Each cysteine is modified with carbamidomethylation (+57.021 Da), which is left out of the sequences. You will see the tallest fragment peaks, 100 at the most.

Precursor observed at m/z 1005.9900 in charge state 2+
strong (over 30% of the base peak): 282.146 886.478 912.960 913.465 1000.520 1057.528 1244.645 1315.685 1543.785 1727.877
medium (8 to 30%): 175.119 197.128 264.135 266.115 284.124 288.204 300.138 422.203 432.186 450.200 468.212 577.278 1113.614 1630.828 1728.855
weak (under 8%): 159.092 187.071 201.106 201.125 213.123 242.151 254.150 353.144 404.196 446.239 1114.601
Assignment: EGPPSPMAMINPVIMAAER
ID confidence: very high, 99%
Chemical formula: C86H143N23O26S3; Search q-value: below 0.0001; Protein: Peptide deformylase (def-2, Q5LNI6); Organism: Ruegeria pomeroyi; Neutral mass: 2009.965 Da; Stretches of unproven order: E1-G2, P6-M7, P12-I14, A16-E18
Fragment assignments: y14 = 1543.785; y17++ M+1 = 913.465; y17++ = 912.960; y9 = 1000.520; y8 = 886.478; y16 = 1727.877; y11 = 1244.645; internal-PPS = 282.146; y12 = 1315.685; y1 = 175.119; b5-H2O = 450.200; y5 = 577.278; y10 = 1113.614; b3-H2O = 266.115; y15 = 1630.828; internal-PPS-H2O = 264.135; internal-PV = 197.128; internal-PMA = 300.138; b5 = 468.212; b3 = 284.124; y4 = 446.239; b2 = 187.071

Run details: The study's record names Alteromonas macleodii and Ruegeria pomeroyi DSS-3. Conditions of this sample: strain: DSS-3; material: cells; medium: acetate. Digestion enzyme: trypsin. Spectra from Orbitrap Fusion.